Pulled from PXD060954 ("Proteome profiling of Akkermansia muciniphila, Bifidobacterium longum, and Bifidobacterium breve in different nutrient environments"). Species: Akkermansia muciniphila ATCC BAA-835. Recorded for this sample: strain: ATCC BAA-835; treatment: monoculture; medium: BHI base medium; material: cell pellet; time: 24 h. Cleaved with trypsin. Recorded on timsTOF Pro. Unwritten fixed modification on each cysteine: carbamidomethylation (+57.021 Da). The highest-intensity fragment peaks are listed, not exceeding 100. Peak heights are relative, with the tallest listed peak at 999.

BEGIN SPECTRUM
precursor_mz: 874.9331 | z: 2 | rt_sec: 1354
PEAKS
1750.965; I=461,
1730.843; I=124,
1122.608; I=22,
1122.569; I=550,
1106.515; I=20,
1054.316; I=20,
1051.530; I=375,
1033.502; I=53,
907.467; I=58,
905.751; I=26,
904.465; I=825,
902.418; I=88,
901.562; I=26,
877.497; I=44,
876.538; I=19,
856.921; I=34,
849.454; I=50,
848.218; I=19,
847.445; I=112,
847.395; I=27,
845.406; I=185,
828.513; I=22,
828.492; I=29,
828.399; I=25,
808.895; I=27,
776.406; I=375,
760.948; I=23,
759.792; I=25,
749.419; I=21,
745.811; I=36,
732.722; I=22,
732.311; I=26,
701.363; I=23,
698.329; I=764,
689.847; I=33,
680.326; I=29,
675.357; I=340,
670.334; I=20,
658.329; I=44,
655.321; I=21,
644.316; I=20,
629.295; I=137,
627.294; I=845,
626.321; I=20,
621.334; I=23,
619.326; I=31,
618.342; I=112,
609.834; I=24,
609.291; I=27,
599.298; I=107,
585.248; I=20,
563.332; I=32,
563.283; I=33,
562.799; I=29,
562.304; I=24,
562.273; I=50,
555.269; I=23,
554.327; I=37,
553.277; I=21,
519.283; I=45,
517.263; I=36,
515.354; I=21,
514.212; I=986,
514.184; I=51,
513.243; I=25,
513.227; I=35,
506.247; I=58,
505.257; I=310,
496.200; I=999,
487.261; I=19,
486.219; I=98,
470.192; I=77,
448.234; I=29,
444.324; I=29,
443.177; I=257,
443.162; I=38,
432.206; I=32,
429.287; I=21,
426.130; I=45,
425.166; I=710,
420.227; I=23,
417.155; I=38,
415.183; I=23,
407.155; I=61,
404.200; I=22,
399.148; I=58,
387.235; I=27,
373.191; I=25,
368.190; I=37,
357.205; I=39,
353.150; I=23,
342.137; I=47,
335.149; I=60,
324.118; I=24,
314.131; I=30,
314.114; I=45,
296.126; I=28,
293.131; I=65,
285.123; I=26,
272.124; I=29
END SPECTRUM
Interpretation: (pyro)-QTETAIAFGATGIGLCR
Reliability: almost certain, 99%
Next best: none
Modified residues: cyclisation to pyroglutamate on the N-terminus; Formula: C75H121N21O25S; Matched intensity: 74%; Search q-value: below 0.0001; Taxon: Akkermansia muciniphila; Measured neutral mass: 1747.852 Da; Order not fixed by the main ion series: Q1-T4, C16-R17
Peak labels: 314.13 a3+, 324.12 b3-H2O+, 335.15 y2+, 415.18 a4+, 425.17 b4-H2O+, 443.18 b4+, 448.23 y3+, 486.22 a5+, 496.20 b5-H2O+, 505.26 y4+, 514.21 b5+, 517.26 y10-H2O++, 553.28 y11-NH3++, 599.30 a6+, 609.29 b6-H2O+, 618.34 y5+, 627.29 b6+, 658.33 y6-NH3+, 675.36 y6+, 680.33 b7-H2O+, 698.33 b7+, 776.41 y7+, 845.41 b8+, 847.45 y8+, 902.42 b9+, 904.47 y9+, 1051.53 y10+, 1122.57 y11+